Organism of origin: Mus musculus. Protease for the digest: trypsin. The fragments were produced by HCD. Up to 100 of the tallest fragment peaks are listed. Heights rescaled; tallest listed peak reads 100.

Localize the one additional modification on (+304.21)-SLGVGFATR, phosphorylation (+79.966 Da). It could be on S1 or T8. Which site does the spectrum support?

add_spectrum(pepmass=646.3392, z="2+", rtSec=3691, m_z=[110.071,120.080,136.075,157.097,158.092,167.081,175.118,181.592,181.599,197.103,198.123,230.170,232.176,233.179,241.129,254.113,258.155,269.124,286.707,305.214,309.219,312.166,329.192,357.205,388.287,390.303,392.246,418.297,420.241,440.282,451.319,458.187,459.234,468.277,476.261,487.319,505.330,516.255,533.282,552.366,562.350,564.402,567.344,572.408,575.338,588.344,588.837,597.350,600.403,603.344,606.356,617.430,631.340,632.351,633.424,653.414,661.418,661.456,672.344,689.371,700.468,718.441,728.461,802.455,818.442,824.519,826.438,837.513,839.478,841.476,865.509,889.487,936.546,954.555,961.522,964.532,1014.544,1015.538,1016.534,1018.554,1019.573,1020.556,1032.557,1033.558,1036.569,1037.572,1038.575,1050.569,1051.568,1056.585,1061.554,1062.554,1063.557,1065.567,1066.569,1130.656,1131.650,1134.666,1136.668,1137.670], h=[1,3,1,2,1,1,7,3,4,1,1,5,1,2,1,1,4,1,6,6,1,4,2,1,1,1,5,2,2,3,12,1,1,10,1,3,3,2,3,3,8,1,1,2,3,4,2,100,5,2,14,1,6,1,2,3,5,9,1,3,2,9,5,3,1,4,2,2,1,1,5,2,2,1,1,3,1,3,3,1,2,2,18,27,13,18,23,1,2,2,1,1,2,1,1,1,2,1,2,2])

Take b1 at 392.246, b3 at 562.350 and b5 at 718.441: this evidence fits T8 and not S1. With the modification at T8, the peptide reads (+304.21)-SLGVGFAT(+79.97)R.

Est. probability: 99%
Fragment ions: F immonium (120.080); y1-NH3 (158.092); y1 (175.118); y2-H3PO4 (258.155); cleaved tag (305.214); y3-H3PO4 (329.192); b1 (392.246); y4-H3PO4 (476.261); b2-H2O (487.319); b2 (505.330); y5-H3PO4 (533.282); b3 (562.350); prec-H3PO4²⁺ (597.350); y6-H3PO4 (632.351); a4 (633.424); b4 (661.418); y7-H3PO4 (689.371); b5 (718.441); y8-H3PO4 (802.455); a6 (837.513); b6 (865.509); b7 (936.546); b8-H3PO4 (1019.573)